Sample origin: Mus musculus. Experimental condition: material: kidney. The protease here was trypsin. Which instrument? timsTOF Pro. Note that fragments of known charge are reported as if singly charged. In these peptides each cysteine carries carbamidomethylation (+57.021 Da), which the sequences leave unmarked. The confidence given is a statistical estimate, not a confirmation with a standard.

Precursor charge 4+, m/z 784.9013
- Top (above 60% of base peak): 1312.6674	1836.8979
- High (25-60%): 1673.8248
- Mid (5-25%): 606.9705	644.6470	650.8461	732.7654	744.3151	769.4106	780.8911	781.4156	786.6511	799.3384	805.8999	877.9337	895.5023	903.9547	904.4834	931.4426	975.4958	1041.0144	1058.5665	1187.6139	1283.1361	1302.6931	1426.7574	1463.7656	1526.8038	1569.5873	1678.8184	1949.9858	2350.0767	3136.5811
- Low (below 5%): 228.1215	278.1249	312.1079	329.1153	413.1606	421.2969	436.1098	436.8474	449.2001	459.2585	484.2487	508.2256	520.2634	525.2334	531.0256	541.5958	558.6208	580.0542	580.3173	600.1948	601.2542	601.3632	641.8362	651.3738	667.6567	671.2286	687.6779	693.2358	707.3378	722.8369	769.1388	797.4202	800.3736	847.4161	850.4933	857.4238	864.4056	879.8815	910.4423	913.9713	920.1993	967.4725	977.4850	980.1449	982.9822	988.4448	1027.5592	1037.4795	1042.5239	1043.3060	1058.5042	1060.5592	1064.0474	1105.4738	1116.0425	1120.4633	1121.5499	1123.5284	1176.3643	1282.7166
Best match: VVIHSPYVYEIYM[Oxidation]TLPSENK[hydroxyisobutyryl]HVYPR, very low
Peak annotations: 558.62 -> y13+++ | 641.84 -> b11-H2O++ | 650.85 -> b11++ | 805.90 -> b13++ | 847.42 -> b14-H2O++ | 895.50 -> b8+ | 903.95 -> b15-H2O++ | 910.44 -> y14-NH3++ | 975.50 -> y15++ | 980.14 -> y23+++ | 1058.57 -> b9+ | 1121.55 -> y17++ | 1187.61 -> b10+ | 1312.67 -> y10+ | 1463.77 -> b12+ | 1526.80 -> y12+ | 1673.82 -> y13+ | 1836.90 -> y14+ | 1949.99 -> y15+ | 3136.58 -> parent+